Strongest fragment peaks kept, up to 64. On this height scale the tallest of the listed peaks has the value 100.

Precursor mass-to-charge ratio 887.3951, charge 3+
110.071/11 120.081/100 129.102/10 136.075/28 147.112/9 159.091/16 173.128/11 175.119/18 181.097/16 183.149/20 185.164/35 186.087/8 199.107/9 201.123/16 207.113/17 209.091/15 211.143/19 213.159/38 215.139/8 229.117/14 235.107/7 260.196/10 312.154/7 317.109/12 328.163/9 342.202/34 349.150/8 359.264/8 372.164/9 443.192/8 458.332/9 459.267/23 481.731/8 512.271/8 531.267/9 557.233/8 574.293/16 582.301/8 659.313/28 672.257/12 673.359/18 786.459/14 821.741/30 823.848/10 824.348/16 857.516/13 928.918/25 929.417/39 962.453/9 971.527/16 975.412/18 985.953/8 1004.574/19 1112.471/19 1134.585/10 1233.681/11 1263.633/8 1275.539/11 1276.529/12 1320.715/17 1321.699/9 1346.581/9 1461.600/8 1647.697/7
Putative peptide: EPFSNDLPIWN(deam)AYHSNDYGYTR
Est. probability: 90%
Also possible: none close
PTMs: deamidation on N11 | Elemental formula: C121H162N30O39 | Intensity explained: 41% | Bond coverage: 10 of 21 | Protein match: Purple acid phosphatase (Dmel\CG1637, Q9VZ58) | Taxon: Drosophila melanogaster | Neutral mass: 2659.163 Da | Residues the ladder does not order: E1-D6, P8-I9, S15-D17, Y18-T21
Peak annotations: 110.071 = immonium H, 120.081 = immonium F, 136.075 = immonium Y, 159.091 = immonium W, 175.119 = y1, 199.107 = a2, 209.091 = b2-H2O, 317.109 = int SND, 349.150 = int FSN, 372.164 = int AYH, 443.192 = b4-H2O, 557.233 = b5-H2O, 659.313 = y5, 672.257 = b6-H2O, 824.348 = y13^2, 929.417 = y15^2, 975.412 = y8, 985.953 = y16^2, 1112.471 = y9, 1275.539 = y10, 1346.581 = y11, 1461.600 = y12, 1647.697 = y13

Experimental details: The sample comes from Drosophila melanogaster. Protease used: trypsin. Spectra were acquired by HCD fragmentation; the instrument was Q Exactive.